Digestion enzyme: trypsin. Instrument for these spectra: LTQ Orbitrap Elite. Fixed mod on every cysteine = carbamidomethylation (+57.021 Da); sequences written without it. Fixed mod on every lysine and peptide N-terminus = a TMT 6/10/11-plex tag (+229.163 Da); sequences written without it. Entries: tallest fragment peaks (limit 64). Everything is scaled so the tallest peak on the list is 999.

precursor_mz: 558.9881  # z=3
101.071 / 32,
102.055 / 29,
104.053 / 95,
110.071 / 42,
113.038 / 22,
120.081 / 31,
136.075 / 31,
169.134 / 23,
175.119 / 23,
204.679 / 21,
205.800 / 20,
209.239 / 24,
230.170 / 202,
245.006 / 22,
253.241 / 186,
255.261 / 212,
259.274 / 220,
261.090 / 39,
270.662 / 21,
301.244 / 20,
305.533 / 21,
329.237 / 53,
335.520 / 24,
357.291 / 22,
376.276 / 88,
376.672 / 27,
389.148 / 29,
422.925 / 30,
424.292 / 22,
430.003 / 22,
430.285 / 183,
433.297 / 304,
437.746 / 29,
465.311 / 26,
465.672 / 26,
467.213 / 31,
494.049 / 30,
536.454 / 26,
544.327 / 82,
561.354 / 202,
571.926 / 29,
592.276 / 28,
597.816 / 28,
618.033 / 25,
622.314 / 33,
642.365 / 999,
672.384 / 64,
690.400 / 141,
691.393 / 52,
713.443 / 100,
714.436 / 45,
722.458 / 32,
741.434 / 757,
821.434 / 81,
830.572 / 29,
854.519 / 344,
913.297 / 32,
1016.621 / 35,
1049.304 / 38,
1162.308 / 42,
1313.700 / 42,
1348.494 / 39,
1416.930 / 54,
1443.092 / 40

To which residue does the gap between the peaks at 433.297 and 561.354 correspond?
The distance between the peaks is 128.057, which fits the residue mass of glutamine (Q), 128.059.

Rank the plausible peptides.
VTPDVLMEQGK
Posterior probability: 99%

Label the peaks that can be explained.
  101.071 immonium Q
  102.055 immonium E
  104.053 immonium M
  230.170 intact tag
  261.090 int. ME
  301.244 a1
  329.237 b1
  376.276 y1
  389.148 int. MEQ
  430.285 b2
  433.297 y2
  544.327 y3-NH3
  561.354 y3
  642.365 b4
  672.384 y4-H2O
  690.400 y4
  713.443 a5
  741.434 b5
  821.434 y5
  854.519 b6

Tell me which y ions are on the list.
y1, y2, y3, y4 and y5.

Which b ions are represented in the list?
b1, b2, b4, b5 and b6.

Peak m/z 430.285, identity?
For m/z 430.285, the assignment is b2: the first 2 residues (VT), charge 1+.

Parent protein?
Citrate synthase (MGAL_10B048303, A0A8B6C153), residues 387 to 397.